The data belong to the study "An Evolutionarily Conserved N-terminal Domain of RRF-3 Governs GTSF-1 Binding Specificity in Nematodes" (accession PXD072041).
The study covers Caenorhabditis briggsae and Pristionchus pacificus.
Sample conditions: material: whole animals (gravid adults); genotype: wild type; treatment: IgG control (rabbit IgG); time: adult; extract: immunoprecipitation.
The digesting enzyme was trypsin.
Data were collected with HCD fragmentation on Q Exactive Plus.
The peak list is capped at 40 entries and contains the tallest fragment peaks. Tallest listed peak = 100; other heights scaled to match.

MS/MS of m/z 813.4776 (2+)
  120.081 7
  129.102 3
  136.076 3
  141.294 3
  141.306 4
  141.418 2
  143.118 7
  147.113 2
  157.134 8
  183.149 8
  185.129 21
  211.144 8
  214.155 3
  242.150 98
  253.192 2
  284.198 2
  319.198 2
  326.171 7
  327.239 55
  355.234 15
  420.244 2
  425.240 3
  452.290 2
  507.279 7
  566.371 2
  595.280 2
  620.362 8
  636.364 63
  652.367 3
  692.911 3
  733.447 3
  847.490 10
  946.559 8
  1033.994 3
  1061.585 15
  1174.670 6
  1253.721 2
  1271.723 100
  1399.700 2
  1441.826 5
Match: IAGLPLDVNILSTTAK (0.99)
Molecular formula: C73H128N18O23
Precursor mass error: +0.4 ppm
Share of listed intensity explained: 93%
Organism: Pristionchus pacificus
Precursor neutral mass: 1624.941 Da
Stretches of unproven order: I1-A2, T14-A15
Interpreted peaks:
147.113	y1
319.198	y3
420.244	y4
507.279	y5
620.362	y6
733.447	y7
847.490	y8
946.559	y9
1061.585	y10
1174.670	y11
1271.723	y12
636.364	y12(2+)
692.911	y13(2+)
1441.826	y14
185.129	b2
242.150	b3
355.234	b4
452.290	b5
129.102	y1-H2O
1253.721	y12-H2O
157.134	a2
214.155	a3
327.239	a4
183.149	internal LP-CO
211.144	internal LP
326.171	internal PLD
425.240	internal PLDV
652.367	internal PLDVNI